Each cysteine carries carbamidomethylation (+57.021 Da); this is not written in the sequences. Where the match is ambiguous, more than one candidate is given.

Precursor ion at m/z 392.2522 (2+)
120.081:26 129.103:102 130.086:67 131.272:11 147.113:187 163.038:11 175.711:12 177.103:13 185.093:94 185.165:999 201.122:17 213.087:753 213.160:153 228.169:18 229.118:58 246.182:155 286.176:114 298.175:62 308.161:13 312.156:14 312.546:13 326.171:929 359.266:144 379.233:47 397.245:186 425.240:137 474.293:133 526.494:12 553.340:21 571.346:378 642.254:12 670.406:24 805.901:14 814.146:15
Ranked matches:
#1 IVPDLVK (99%)
Mods: none
Theoretical neutral mass: 782.4902 Da
Precursor mass error: -0.4 ppm
Share of listed intensity explained: 94%
Bond coverage: 5 of 6
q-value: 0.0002
Taxon: Neurospora crassa
Order taken from the database: I1-V2
Explained peaks: 129.10 (y1-H2O), 130.09 (y1-NH3), 147.11 (y1), 185.09 (PD-CO internal), 185.17 (a2), 201.12 (DL-CO internal), 213.09 (PD internal), 213.16 (b2), 228.17 (y2-H2O), 229.12 (DL internal), 246.18 (y2), 286.18 (y5++), 312.16 (VPD internal), 326.17 (PDL internal), 359.27 (y3), 397.25 (a4), 425.24 (b4), 474.29 (y4), 553.34 (y5-H2O), 571.35 (y5)

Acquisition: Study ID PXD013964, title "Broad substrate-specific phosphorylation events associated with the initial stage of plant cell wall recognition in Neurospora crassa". This sample is of Neurospora crassa origin. Sample details: strain: FGSC 2489; genotype: wild type; medium: Vogel's salts, pre-grown on 2% sucrose; treatment: D-galacturonic acid + L-rhamnose; dose: 1 mM each; time: 2 minute. Enzymatic digestion was performed using trypsin. Spectrometer: Q Exactive.